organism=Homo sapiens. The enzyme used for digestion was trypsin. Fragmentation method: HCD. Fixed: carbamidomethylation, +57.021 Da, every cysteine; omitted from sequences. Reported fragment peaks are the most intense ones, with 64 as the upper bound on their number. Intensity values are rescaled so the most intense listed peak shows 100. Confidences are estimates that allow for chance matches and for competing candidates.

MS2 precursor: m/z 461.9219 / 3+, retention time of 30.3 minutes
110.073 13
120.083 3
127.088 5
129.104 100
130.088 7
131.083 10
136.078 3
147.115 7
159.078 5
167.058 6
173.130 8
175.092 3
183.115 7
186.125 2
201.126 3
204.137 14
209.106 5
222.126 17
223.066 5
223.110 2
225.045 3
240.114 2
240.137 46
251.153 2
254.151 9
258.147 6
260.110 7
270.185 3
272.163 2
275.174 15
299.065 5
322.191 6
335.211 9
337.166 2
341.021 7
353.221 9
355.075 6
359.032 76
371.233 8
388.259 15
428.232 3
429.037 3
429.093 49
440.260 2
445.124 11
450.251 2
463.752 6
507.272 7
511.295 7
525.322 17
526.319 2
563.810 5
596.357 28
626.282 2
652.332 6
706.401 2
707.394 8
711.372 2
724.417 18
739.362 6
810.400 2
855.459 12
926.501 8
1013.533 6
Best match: EKLSAMQAHLAGK (almost certain, 99%)
PTMs: none
Formula: C59H102N18O18S
Theoretical neutral mass: 1382.7340 Da
Error: +7.1 ppm
Share of listed intensity explained: 57%
Cleavages seen: 11 of 12
Source protein: Forkhead box protein P3 (FOXP3, Q9BZS1)
Location: 251-263
Taxon: Homo sapiens
Precursor neutral mass: 1382.744 Da
Stretches of unproven order: E1-K2
Interpreted peaks:
110.073 → Imm-H
129.104 → y(1)-H2O+
130.088 → y(1)-NH3+
147.115 → y(1)+
186.125 → y(2)-H2O+
204.137 → y(2)+
240.137 → b(2)-H2O+
254.151 → int LSA-H2O
258.147 → b(2)+
272.163 → int LSA
275.174 → y(3)+
322.191 → int AHL
337.166 → int QAH
353.221 → b(3)-H2O+
371.233 → b(3)+
388.259 → y(4)+
428.232 → y(8)++
440.260 → b(4)-H2O+
450.251 → int QAHL
463.752 → y(9)++
507.272 → y(10)++
511.295 → b(5)-H2O+
525.322 → y(5)+
563.810 → y(11)++
596.357 → y(6)+
707.394 → y(7)-NH3+
724.417 → y(7)+
855.459 → y(8)+
926.501 → y(9)+
1013.533 → y(10)+